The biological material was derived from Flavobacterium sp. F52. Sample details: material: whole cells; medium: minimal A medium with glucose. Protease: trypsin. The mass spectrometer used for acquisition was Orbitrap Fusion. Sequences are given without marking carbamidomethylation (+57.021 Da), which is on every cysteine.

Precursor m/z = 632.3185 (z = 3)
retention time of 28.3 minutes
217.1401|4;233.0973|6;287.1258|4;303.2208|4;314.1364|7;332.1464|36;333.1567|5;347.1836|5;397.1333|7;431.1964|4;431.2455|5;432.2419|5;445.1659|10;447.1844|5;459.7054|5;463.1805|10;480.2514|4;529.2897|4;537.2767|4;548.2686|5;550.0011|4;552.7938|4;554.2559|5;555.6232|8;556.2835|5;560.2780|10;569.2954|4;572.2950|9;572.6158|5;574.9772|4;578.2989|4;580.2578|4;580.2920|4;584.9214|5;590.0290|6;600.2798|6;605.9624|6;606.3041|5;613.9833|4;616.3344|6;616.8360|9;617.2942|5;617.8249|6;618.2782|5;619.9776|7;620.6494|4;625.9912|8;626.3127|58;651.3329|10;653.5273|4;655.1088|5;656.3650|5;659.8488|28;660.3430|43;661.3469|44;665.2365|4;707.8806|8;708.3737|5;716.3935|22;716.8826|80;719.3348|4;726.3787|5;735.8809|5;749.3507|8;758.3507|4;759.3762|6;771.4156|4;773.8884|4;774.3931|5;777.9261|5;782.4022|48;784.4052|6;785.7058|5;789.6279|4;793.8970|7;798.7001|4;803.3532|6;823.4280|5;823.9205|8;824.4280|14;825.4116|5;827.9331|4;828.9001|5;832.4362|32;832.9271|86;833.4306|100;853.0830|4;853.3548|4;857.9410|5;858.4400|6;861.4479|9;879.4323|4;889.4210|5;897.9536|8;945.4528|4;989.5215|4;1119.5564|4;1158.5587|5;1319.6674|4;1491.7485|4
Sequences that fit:
1) TETMISLEESIN(+0.98)DKKR (75%)
2) another sequence or form (25%)
Observed mass: 1893.934 Da
Peak labels: {"314.1364": "b3-H2O", "332.1464": "b3", "431.2455": "y7++", "463.1805": "b4", "555.6232": "y14+++", "560.2780": "y9++", "616.8360": "y10++", "626.3127": "parent-H2O+++", "651.3329": "y11-H2O++", "660.3430": "y11++", "707.8806": "y12-H2O++", "708.3737": "y12-NH3++", "716.8826": "y12++", "773.8884": "y13-NH3++", "774.3931": "y13-NH3++ iso1", "782.4022": "y13++", "823.9205": "y14-H2O++", "824.4280": "y14-NH3++", "832.9271": "y14++", "833.4306": "y14++ iso1", "1119.5564": "y9", "1319.6674": "y11"}